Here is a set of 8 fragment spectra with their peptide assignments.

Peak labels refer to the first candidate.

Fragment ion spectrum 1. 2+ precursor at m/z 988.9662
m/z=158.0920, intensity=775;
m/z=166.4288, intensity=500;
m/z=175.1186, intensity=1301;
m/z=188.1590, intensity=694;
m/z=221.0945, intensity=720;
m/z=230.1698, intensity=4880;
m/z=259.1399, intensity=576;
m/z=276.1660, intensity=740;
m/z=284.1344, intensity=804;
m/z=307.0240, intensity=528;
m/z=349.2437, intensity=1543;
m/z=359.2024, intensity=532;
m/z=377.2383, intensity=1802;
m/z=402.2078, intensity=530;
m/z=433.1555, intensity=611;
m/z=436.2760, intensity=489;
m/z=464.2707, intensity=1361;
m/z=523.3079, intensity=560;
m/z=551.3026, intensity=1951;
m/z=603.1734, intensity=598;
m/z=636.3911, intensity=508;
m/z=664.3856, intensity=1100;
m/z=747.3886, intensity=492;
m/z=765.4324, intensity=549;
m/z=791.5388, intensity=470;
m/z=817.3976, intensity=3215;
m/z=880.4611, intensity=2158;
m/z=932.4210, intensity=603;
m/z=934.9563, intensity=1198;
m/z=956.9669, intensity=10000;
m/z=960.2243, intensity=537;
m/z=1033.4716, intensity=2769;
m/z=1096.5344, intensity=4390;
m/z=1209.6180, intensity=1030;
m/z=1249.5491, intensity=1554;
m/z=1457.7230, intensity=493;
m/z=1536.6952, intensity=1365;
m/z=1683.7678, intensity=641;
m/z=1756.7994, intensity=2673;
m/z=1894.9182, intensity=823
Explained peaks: 175.1186: y1 +R; 276.1660: y2 +T; 377.2383: b1 +[TMT6plex]-F; 464.2707: b2 +S; 551.3026: b3 +S; 664.3856: b4 +I; 765.4324: b5 +T; 880.4611: b6 +D; 1096.5344: b8 +TD; 1209.6180: b9 +I; 158.0920: y1-17; 259.1399: y2-17; 359.2024: y3-64; 817.3976: y7-64; 932.4210: y8-64; 1033.4716: y9-64; 1249.5491: y11-64; 1536.6952: y14-64; 1683.7678: b13-18; 349.2437: a1; 436.2760: a2; 523.3079: a3; 636.3911: a4; 956.9669: prec-64^2; 433.1555: TDTD internal; 230.1698: tag ion
Peptide call: [TMT6plex]-FSSITDTDIC[Carbamidomethyl]NAM[Oxidation]TR, 0.99
PTMs: a TMT 6/10/11-plex tag on the N-terminus, carbamidomethylation on C10 and oxidation on M13
Formula: C78[13C]4H134N21[15N]O30S2
Calculated mass: 1975.9182 Da
Bonds covered: 10 of 14
Species: Mus musculus
Observed mass: 1975.918 Da
Order not fixed by the main ion series: T7-D8, C10-M13

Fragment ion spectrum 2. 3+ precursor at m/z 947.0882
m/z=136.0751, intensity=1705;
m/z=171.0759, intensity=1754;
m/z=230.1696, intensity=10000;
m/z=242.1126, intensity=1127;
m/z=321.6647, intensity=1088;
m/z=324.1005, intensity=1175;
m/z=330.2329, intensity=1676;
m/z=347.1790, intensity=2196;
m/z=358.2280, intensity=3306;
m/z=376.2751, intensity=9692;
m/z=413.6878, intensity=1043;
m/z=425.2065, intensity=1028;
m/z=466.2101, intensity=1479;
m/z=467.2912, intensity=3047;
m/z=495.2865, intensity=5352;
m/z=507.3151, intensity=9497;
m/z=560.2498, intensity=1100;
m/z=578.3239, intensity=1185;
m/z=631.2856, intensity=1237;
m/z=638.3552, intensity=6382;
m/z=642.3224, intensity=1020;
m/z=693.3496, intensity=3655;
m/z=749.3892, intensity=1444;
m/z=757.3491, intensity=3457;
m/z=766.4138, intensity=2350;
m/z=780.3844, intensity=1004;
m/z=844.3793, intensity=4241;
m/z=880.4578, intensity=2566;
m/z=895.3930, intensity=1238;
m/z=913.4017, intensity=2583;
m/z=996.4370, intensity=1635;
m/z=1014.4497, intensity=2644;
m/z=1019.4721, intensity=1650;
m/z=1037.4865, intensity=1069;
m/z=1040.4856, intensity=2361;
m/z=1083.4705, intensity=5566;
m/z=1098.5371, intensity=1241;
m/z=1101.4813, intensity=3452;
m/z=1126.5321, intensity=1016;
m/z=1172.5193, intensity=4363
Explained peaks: 376.2751: y1 +K[TMT6plex]; 507.3151: y2 +M; 638.3552: y3 +M; 766.4138: y4 +Q; 880.4578: y5 +N; 1040.4856: y6 +C[Carbamidomethyl]; 358.2280: b1 +[TMT6plex]-Q; 495.2865: b2 +H; 642.3224: b3 +M[Oxidation]; 321.6647: b3^2; 757.3491: b4 +D; 844.3793: b5 +S; 466.2101: b6^2 +S; 560.2498: b8^2 +TS; 631.2856: b10^2 +AA; 749.3892: y4-17; 895.3930: y14-18^2; 578.3239: b3-64; 693.3496: b4-64; 780.3844: b5-64; 413.6878: b5-18^2; 913.4017: b6-18; 1014.4497: b7-18; 1101.4813: b8-18; 1126.5321: b9-64; 1172.5193: b9-18; 330.2329: a1; 467.2912: a2; 324.1005: YC[Carbamidomethyl] internal; 136.0751: Imm-Y; 230.1696: tag ion
Peptide call: [TMT6plex]-QHM[Oxidation]DSSTSAASSSNYC[Carbamidomethyl]NQMMK[TMT6plex], 0.99
PTMs: a TMT 6/10/11-plex tag on the N-terminus, oxidation on M3, carbamidomethylation on C16 and a TMT 6/10/11-plex tag on K21
Formula: C107[13C]8H185N31[15N]2O42S4
Calculated mass: 2838.2447 Da
Bonds covered: 14 of 20
Species: Bos taurus
Observed mass: 2838.243 Da
Order not fixed by the main ion series: T7-S8, S11-Y15

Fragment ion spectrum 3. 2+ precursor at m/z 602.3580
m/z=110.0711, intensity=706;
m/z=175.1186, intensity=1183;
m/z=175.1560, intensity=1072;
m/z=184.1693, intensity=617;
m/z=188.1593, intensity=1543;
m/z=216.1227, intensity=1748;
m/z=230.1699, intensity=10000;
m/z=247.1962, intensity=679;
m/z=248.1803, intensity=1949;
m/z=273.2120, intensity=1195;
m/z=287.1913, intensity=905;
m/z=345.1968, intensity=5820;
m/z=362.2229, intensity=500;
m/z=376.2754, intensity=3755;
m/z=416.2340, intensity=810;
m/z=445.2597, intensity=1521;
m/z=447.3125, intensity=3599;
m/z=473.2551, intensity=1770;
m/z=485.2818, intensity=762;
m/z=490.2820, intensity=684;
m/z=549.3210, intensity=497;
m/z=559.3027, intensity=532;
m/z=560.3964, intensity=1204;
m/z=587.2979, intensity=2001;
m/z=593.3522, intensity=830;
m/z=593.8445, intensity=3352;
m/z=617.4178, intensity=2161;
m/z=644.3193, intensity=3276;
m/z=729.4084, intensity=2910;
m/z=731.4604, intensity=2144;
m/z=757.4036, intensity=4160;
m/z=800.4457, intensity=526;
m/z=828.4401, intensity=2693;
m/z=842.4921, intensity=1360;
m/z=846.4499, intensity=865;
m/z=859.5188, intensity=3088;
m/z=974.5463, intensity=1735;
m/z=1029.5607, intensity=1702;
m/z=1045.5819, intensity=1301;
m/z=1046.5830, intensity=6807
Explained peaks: 376.2754: y1 +K[TMT6plex]; 447.3125: y2 +A; 560.3964: y3 +L; 617.4178: y4 +G; 731.4604: y5 +N; 859.5188: y6 +Q; 345.1968: b1 +[TMT6plex]-D; 473.2551: b2 +Q; 587.2979: b3 +N; 644.3193: b4 +G; 757.4036: b5 +L; 828.4401: b6 +A; 842.4921: y6-17; 445.2597: a2; 559.3027: a3; 729.4084: a5; 800.4457: a6; 593.3522: prec-18^2; 593.8445: prec-17^2; 230.1699: tag ion
Peptide call: [TMT6plex]-DQNGLAK[TMT6plex], 0.99
PTMs: a TMT 6/10/11-plex tag on the N-terminus and a TMT 6/10/11-plex tag on K7
Formula: C46[13C]8H92N12[15N]2O16
Calculated mass: 1202.7025 Da
Bonds covered: 6 of 6
Species: Mus musculus
Observed mass: 1202.701 Da
Order not fixed by the main ion series: none

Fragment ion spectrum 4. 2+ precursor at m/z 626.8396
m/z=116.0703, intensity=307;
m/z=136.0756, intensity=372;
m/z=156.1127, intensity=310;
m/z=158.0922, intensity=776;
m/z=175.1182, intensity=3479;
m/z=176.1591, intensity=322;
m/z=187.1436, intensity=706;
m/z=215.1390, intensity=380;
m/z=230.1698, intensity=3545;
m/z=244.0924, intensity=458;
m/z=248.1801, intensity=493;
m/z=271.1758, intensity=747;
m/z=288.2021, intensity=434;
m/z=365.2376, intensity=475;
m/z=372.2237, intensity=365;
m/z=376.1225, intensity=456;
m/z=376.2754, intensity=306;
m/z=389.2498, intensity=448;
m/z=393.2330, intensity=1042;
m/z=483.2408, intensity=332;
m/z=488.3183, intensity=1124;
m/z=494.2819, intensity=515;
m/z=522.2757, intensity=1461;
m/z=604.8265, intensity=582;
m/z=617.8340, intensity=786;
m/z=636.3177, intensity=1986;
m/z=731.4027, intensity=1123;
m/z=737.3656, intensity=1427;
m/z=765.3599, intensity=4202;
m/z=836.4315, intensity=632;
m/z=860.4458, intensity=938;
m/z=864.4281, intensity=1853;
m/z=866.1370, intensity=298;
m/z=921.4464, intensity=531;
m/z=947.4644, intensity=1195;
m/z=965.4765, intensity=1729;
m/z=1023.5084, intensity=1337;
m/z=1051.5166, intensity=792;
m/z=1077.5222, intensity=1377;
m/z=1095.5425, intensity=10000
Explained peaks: 175.1182: y1 +R; 288.2021: y2 +L; 389.2498: y3 +T; 488.3183: y4 +V; 731.4027: y6 +NE; 860.4458: y7 +E; 393.2330: b1 +[TMT6plex]-Y; 522.2757: b2 +E; 636.3177: b3 +N; 765.3599: b4 +E; 864.4281: b5 +V; 965.4765: b6 +T; 158.0922: y1-17; 271.1758: y2-17; 372.2237: y3-17; 947.4644: b6-18; 365.2376: a1; 494.2819: a2; 737.3656: a4; 836.4315: a5; 617.8340: prec-18^2; 187.1436: TL-28 internal; 215.1390: TL internal; 244.0924: EN internal; 136.0756: Imm-Y; 230.1698: tag ion
Peptide call: [TMT6plex]-YENEVTLR, 0.99
PTMs: a TMT 6/10/11-plex tag on the N-terminus
Formula: C52[13C]4H90N13[15N]O18
Calculated mass: 1251.6662 Da
Bonds covered: 7 of 7
Species: Mus musculus
Observed mass: 1251.665 Da
Order not fixed by the main ion series: none

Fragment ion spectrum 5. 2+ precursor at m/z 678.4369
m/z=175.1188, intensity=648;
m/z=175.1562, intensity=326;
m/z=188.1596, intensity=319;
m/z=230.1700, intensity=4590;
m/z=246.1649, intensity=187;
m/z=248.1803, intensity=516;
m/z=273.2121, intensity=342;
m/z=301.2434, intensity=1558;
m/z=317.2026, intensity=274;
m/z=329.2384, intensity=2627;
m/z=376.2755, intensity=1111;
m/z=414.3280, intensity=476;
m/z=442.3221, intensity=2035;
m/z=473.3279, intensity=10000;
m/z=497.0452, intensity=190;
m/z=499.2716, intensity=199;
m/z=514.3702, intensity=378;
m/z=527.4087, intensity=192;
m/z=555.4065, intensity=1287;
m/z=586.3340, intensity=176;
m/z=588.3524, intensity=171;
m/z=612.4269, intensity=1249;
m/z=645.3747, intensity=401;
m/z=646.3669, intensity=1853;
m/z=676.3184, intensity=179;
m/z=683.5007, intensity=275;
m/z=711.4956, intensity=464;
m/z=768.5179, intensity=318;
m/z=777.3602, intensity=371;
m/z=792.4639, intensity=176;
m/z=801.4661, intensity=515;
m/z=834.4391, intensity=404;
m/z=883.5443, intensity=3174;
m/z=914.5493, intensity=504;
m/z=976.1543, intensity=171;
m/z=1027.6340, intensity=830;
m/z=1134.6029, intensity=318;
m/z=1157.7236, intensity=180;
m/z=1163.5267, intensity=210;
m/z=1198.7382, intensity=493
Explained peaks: 376.2755: y1 +K[TMT6plex]; 473.3279: y2 +P; 588.3524: y3 +D; 645.3747: y4 +G; 801.4661: y6 +GV; 914.5493: y7 +L; 1027.6340: y8 +L; 329.2384: b1 +[TMT6plex]-V; 442.3221: b2 +L; 555.4065: b3 +L; 612.4269: b4 +G; 711.4956: b5 +V; 768.5179: b6 +G; 883.5443: b7 +D; 301.2434: a1; 414.3280: a2; 527.4087: a3; 683.5007: a5; 230.1700: tag ion
Peptide call: [TMT6plex]-VLLGVGDPK[TMT6plex], 0.99
PTMs: a TMT 6/10/11-plex tag on the N-terminus and a TMT 6/10/11-plex tag on K9
Formula: C57[13C]8H112N12[15N]2O16
Calculated mass: 1354.8590 Da
Bonds covered: 8 of 8
Species: Mus musculus
Observed mass: 1354.859 Da
Order not fixed by the main ion series: none

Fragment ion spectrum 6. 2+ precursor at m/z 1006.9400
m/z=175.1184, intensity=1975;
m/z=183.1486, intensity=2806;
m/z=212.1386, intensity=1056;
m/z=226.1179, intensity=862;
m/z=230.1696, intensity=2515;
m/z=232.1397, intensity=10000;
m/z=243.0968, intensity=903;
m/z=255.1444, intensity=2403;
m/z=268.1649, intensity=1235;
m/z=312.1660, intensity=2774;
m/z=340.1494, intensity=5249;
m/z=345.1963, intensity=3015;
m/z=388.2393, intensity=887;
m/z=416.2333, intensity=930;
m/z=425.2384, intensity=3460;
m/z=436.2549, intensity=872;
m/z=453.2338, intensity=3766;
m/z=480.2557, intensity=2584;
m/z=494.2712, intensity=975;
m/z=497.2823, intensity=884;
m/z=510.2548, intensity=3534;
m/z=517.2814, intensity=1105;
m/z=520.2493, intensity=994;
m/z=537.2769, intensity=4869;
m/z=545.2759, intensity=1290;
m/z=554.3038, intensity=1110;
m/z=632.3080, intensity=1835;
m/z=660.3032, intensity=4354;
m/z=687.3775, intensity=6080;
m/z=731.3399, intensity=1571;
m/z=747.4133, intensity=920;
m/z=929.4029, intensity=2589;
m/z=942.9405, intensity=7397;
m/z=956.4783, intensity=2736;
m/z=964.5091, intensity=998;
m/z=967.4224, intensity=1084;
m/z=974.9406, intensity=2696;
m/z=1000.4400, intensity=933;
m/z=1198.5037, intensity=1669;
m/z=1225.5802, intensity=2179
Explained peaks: 175.1184: y1 +R; 232.1397: y2 +G; 687.3775: y7; 345.1963: b1 +[TMT6plex]-D; 416.2333: b2 +A; 545.2759: b3 +E; 660.3032: b4 +D; 731.3399: b5 +A; 956.4783: y10-64; 929.4029: b7-64; 1000.4400: b8-64; 388.2393: a2; 517.2814: a3; 632.3080: a4; 974.9406: prec-64^2; 230.1696: tag ion
Peptide call: [TMT6plex]-DAEDAM[Oxidation]DAM[Oxidation]DGAVLDGR, 0.99
PTMs: a TMT 6/10/11-plex tag on the N-terminus, oxidation on M6 and oxidation on M9
Formula: C76[13C]4H130N21[15N]O34S2
Calculated mass: 2011.8666 Da
Bonds covered: 8 of 16
Species: Mus musculus
Observed mass: 2011.865 Da
Order not fixed by the main ion series: M6-D10, G11-D15

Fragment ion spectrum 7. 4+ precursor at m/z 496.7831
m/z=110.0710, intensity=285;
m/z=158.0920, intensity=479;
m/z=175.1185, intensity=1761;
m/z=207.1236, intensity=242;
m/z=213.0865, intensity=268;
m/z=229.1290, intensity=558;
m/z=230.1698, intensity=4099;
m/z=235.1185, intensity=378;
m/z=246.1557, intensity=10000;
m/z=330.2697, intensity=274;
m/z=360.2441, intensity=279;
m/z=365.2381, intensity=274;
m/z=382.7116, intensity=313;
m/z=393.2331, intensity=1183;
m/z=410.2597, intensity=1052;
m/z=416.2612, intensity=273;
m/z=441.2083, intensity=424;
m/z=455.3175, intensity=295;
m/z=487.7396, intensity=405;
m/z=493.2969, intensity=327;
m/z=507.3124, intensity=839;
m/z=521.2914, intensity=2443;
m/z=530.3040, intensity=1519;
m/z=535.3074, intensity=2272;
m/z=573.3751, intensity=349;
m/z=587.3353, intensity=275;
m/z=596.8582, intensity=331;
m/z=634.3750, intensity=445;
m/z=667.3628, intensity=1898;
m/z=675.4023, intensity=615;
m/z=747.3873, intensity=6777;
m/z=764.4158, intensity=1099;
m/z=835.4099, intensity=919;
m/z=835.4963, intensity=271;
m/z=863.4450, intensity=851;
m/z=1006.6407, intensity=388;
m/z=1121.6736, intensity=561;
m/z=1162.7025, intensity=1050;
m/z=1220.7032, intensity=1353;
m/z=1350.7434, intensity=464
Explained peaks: 175.1185: y1 +R; 416.2612: y3 +QI; 530.3040: y4 +N; 667.3628: y5 +H; 764.4158: y6 +P; 382.7116: y6^2; 1121.6736: y7 +K[TMT6plex]; 1350.7434: y9 +ND; 393.2331: b1 +[TMT6plex]-Y; 521.2914: b2 +Q; 634.3750: b3 +I; 863.4450: b5 +ND; 1220.7032: b6 +K[TMT6plex]; 158.0920: y1-17; 747.3873: y6-17; 365.2381: a1; 493.2969: a2; 207.1236: PH-28 internal; 235.1185: PH internal; 455.3175: K[TMT6plex]P internal; 587.3353: NDK[TMT6plex] internal; 110.0710: Imm-H; 230.1698: tag ion
Peptide call: [TMT6plex]-YQINDK[TMT6plex]PHNQIR, 0.99
PTMs: a TMT 6/10/11-plex tag on the N-terminus and a TMT 6/10/11-plex tag on K6
Formula: C82[13C]8H144N24[15N]2O24
Calculated mass: 1983.1056 Da
Bonds covered: 9 of 11
Species: Mus musculus
Observed mass: 1983.103 Da
Order not fixed by the main ion series: N4-D5, Q10-I11

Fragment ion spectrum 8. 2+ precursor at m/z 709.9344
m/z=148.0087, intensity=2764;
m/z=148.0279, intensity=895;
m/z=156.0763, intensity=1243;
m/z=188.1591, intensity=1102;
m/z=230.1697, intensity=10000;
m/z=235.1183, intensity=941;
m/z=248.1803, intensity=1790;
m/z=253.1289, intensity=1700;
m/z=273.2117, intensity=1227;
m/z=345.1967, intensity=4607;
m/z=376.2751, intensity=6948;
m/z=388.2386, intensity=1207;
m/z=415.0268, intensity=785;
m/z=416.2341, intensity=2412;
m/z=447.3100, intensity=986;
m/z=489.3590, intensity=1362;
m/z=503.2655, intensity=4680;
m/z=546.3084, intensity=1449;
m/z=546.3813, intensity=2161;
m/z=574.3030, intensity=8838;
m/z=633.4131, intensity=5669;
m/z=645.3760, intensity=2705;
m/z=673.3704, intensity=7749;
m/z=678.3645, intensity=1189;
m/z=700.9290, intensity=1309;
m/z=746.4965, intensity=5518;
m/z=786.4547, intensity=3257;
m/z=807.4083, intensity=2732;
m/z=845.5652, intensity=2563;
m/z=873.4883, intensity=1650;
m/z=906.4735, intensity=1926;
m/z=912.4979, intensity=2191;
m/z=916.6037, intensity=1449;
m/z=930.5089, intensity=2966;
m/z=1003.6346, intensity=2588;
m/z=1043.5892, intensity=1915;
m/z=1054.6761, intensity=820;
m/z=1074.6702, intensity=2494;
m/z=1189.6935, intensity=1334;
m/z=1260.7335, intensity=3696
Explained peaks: 376.2751: y1 +K[TMT6plex]; 489.3590: y2 +I; 546.3813: y3 +G; 633.4131: y4 +S; 746.4965: y5 +L; 845.5652: y6 +V; 916.6037: y7 +A; 1003.6346: y8 +S; 1074.6702: y9 +A; 345.1967: b1 +[TMT6plex]-D; 416.2341: b2 +A; 503.2655: b3 +S; 574.3030: b4 +A; 673.3704: b5 +V; 786.4547: b6 +L; 873.4883: b7 +S; 930.5089: b8 +G; 1043.5892: b9 +I; 912.4979: b8-18; 388.2386: a2; 546.3084: a4; 645.3760: a5; 700.9290: prec-18^2; 230.1697: tag ion
Peptide call: [TMT6plex]-DASAVLSGIK[TMT6plex], 0.99
PTMs: a TMT 6/10/11-plex tag on the N-terminus and a TMT 6/10/11-plex tag on K10
Formula: C57[13C]8H113N13[15N]2O19
Calculated mass: 1417.8546 Da
Bonds covered: 9 of 9
Species: Mus musculus
Observed mass: 1417.854 Da
Order not fixed by the main ion series: none

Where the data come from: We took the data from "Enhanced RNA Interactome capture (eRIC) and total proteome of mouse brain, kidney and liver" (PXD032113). Species: Mus musculus. Digestion was done with trypsin. Instrument of acquisition: Orbitrap Fusion Lumos.